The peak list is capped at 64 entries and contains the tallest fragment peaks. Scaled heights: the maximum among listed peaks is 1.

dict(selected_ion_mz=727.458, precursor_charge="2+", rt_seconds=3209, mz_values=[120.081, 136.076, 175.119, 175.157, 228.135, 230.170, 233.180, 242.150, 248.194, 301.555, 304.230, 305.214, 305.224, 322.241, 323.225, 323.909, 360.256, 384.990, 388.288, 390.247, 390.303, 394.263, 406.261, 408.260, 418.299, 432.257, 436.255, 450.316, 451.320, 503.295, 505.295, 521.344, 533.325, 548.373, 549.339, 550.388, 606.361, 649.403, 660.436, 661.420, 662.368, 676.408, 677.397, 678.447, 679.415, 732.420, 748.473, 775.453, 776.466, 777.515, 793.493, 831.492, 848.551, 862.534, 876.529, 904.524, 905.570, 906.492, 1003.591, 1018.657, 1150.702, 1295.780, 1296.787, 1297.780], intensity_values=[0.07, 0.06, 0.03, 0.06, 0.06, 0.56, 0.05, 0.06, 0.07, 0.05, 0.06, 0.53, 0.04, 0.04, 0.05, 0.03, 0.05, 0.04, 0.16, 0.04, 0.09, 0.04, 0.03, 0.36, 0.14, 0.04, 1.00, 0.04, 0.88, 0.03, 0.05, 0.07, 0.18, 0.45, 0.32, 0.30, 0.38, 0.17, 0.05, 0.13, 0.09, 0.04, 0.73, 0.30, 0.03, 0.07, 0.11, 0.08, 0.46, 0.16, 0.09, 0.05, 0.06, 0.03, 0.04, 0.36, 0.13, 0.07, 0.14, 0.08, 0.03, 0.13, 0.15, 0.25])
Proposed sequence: [TMTpro]-MLGAVQVK[TMTpro]
Chance of being right: 99%
Modifications: a TMTpro tag on the N-terminus and a TMTpro tag on K8; Elemental formula: C53[13C]14H118N12[15N]4O16S; Calculated mass: 1452.8984 Da; Explained intensity: 65%; Backbone bonds with an ion: 7 of 7; Taxon: Rattus norvegicus; Precursor neutral mass: 1452.901 Da; Residues the ladder does not order: none
Fragment assignments: 436.255 b1+, 451.320 y1+, 677.397 b4+, 305.214 tag ion, 776.466 b5+, 606.361 b3+, 408.260 a1+, 904.524 b6+, 549.339 b2+, 550.388 y2+, 678.447 y3+, 649.403 a4+, 777.515 y4+, 1003.591 b7+, 661.420 y3-NH3+, 905.570 y6+, 748.473 a5+, 1018.657 y7+, 521.344 a2+, 228.135 internal VQ, 848.551 y5+, 242.150 internal LGA, 660.436 y3-H2O+, 876.529 a6+

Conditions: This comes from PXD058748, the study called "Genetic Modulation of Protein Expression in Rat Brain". Sample: Rattus norvegicus. Sample details: material: whole brain. Digestion was done with trypsin. Fragmentation by HCD; spectra measured on Orbitrap Fusion.